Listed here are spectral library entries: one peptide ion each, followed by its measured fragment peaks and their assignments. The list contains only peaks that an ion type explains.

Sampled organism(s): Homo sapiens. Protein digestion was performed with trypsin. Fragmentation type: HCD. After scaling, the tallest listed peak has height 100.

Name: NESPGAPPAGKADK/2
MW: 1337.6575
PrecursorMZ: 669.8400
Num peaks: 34
129.104 2 y1-H2O
147.114 1 y1
155.083 3 internal-PG
216.099 8 a2
224.104 1 internal-SPG-H2O
226.084 9 b2-H2O
226.120 13 internal-PGA
227.068 6 b2-NH3
242.116 3 internal-SPG
244.095 52 b2
313.117 6 b3-H2O
313.154 11 internal-SPGA
314.101 4 b3-NH3
331.127 18 b3
333.180 3 y3
392.225 9 y8++
451.269 3 internal-PPAGK
504.783 44 y11++
518.301 2 y5
538.232 2 b6-H2O
539.212 2 b6-NH3
548.296 18 y12++
556.241 8 b6
589.336 2 y6
660.838 2 precursor-H2O++
686.391 10 y7
765.427 8 y8-H2O
783.443 100 y8
854.479 6 y9
911.504 10 y10
990.549 3 y11-H2O
1008.556 73 y11
1077.569 2 y12-H2O
1095.580 10 y12
Probability correct: 99%